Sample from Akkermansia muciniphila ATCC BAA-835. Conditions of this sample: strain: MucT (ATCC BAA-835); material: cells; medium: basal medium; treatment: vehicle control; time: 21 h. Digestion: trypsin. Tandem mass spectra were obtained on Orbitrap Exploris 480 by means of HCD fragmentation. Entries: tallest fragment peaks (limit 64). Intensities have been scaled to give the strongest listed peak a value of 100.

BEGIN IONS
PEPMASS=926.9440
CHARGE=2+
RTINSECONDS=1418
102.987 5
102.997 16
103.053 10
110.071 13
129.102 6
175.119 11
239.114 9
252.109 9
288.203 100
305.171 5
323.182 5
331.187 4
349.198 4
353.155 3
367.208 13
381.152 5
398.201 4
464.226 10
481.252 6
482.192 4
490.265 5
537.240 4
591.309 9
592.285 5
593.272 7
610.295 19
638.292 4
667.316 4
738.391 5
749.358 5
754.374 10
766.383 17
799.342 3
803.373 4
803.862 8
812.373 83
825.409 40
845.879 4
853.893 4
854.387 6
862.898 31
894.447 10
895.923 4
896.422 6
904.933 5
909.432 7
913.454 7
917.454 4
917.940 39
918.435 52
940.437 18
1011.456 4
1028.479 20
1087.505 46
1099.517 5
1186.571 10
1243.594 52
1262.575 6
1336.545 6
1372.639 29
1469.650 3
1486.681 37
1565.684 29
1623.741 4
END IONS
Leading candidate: KTHNEGVFDAYTSDIR
P(correct): 99%
Mods: none
Monoisotopic mass: 1851.8751 Da
Precursor mass error: -0.9 ppm
Intensity explained: 88%
Bond coverage: 14 of 15
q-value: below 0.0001
Protein match: Formate acetyltransferase (Amuc_1543, B2ULH7)
Measured neutral mass: 1851.873 Da
Peak identities: 175.119 y1, 288.203 y2, 490.265 y4, 591.309 y5, 754.374 y6, 825.409 y7, 940.437 y8, 1087.505 y9, 1186.571 y10, 1243.594 y11, 1372.639 y12, 1486.681 y13, 1623.741 y14, 812.373 y14^2, 862.898 y15^2, 367.208 b3, 481.252 b4, 610.295 b5, 667.316 b6, 766.383 b7, 913.454 b8, 1028.479 b9, 1099.517 b10, 1262.575 b11, 1565.684 b14, 1469.650 y13-NH3, 803.373 y14-H2O^2, 803.862 y14-NH3^2, 853.893 y15-H2O^2, 854.387 y15-NH3^2, 349.198 b3-H2O, 464.226 b4-NH3, 592.285 b5-H2O, 593.272 b5-NH3, 749.358 b7-NH3, 896.422 b8-NH3, 1011.456 b9-NH3, 738.391 a7, 917.940 precursor-H2O^2, 918.435 precursor-NH3^2, 239.114 int TH, 252.109 int HN, 353.155 int THN, 381.152 int HNE, 110.071 immonium H